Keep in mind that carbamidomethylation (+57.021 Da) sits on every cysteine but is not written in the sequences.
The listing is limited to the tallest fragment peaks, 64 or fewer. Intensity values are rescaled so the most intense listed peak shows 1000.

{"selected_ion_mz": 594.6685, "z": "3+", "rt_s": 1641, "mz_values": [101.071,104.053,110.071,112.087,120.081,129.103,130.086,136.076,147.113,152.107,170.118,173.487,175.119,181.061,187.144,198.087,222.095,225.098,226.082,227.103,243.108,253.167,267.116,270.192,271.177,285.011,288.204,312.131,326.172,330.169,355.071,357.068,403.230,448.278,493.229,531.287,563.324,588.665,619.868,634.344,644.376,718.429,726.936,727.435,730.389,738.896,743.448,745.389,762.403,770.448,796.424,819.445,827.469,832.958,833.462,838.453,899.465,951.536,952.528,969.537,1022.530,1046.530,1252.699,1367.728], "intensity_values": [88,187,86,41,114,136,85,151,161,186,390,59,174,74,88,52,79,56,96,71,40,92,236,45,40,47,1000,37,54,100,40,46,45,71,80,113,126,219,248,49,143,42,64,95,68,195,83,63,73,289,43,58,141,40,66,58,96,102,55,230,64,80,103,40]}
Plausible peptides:
  QNSK(+86.04)LRPEVLQDLR | 0.90
Modified residues: hydroxyisobutyrylation on K4 | Theoretical neutral mass: 1780.9795 Da | Precursor error: +2.3 ppm | Explained intensity: 53% | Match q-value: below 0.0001 | Observed mass: 1780.984 Da | Order not fixed by the main ion series: P7-E8
Peak assignments:
a1+ 101.071
imm R-NH3 112.087
y1+ 175.119
b2-H2O+ 225.098
b2-NH3+ 226.082
internal PE 227.103
b2+ 243.108
y2-H2O+ 270.192
y2-NH3+ 271.177
y2+ 288.204
b3-H2O+ 312.131
internal PEV 326.172
y3+ 403.230
y4+ 531.287
y9++ 563.324
parent-H2O+++ 588.665
y10++ 619.868
y5+ 644.376
y11++ 726.936
y11++ isotope 727.435
b12-H2O++ 738.896
y6+ 743.448
y12++ 770.448
y13++ 827.469
y8-H2O+ 951.536
y8+ 969.537
b8-NH3+ 1022.530

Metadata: The biological source of the sample is Mus musculus. The proteins were cleaved with trypsin. Acquisition: HCD on Q Exactive Plus.